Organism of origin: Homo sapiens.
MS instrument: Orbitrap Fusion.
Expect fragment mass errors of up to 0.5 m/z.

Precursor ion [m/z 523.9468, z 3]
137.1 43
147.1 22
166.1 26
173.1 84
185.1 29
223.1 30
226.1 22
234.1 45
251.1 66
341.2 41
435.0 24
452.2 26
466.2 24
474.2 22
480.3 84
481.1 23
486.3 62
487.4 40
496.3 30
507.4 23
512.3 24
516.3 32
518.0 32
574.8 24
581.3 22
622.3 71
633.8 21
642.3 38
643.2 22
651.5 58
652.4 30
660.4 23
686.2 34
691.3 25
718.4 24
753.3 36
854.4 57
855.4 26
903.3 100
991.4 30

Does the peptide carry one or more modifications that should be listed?
Yes, record a heavy SILAC label on R10 and a heavy SILAC label on K13.

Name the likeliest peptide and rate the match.
* LHQTVHTGDR(+10)PYK(+8), probability 0.99

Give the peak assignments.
{"137.1": "y1-H2O", "223.1": "a2", "251.1": "b2", "452.2": "a4", "480.3": "b4", "486.3": "y12^3 or b9-H2O^2", "496.3": "y8^2", "518.0": "p-H2O^3", "581.3": "y4", "660.4": "y11^2", "753.3": "y6", "854.4": "y7", "855.4": "y7 isotope", "991.4": "y8"}

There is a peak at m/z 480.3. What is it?
The ion b4 accounts for m/z 480.3: the first 4 residues (LHQT), charge 1+.